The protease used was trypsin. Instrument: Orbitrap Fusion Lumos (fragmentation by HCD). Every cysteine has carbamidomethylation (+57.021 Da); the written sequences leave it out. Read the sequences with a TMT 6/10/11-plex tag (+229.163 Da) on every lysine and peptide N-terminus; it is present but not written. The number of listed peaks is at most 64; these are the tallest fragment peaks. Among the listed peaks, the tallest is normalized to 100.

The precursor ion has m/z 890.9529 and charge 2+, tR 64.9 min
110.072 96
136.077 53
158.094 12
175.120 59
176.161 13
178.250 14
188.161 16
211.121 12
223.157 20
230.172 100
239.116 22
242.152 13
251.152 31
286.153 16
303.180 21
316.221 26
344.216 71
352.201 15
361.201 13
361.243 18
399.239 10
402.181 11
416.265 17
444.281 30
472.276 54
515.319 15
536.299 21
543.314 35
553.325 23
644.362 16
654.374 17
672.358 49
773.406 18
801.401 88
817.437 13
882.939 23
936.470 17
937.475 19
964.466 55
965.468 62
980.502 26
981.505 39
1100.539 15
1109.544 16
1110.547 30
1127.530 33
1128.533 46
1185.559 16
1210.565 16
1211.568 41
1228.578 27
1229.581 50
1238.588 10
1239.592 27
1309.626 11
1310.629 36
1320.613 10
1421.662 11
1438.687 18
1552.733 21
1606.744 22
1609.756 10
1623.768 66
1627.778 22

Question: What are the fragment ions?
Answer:
| m/z | ion |
|---|---|
| 230.172 | tag ion |
| 110.072 | imm. H |
| 801.401 | b5 |
| 344.216 | b1 |
| 965.468 | b6 isotope |
| 175.120 | y1 |
| 964.466 | b6 |
| 472.276 | b2 |
| 136.077 | imm. Y |
| 672.358 | b4 |
| 1128.533 | b7 isotope |
| 543.314 | b3 |
| 1127.530 | b7 |
| 251.152 | internal HL |
| 444.281 | a2 |
| 1228.578 | b8 |
| 980.502 | y7 |
| 316.221 | a1 |
| 553.325 | y4 |
| 239.116 | internal TH |
| 536.299 | y4-NH3 |
| 303.180 | y2 |
| 223.157 | internal HL-CO |
| 937.475 | a6 isotope |
| 773.406 | a5 |
| 654.374 | y5 |
| 416.265 | y3 |
| 936.470 | a6 |
| 1109.544 | y8 |
| 1210.565 | b8-H2O |
| 644.362 | a4 |
| 286.153 | y2-NH3 |
| 352.201 | internal THL |
| 515.319 | a3 |
| 817.437 | y6 |
| 242.152 | internal LQ |
| 211.121 | internal TH-CO |
| 158.094 | y1-NH3 |
| 402.181 | internal YTH |
| 1309.626 | y10 |
| 1238.588 | y9 |
| 399.239 | y3-NH3 |

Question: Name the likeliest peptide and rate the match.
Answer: NQAEEYYTHLQR
P(correct): 0.99

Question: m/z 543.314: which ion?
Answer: The m/z 543.314 peak is b3, meaning the first 3 residues (NQA), charge 1+.

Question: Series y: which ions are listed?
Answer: y1, y2, y3, y4, y5, y6, y7, y8, y9 and y10.

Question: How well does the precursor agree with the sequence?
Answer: Against the calculated m/z of 890.9444, the error is +9.5 ppm.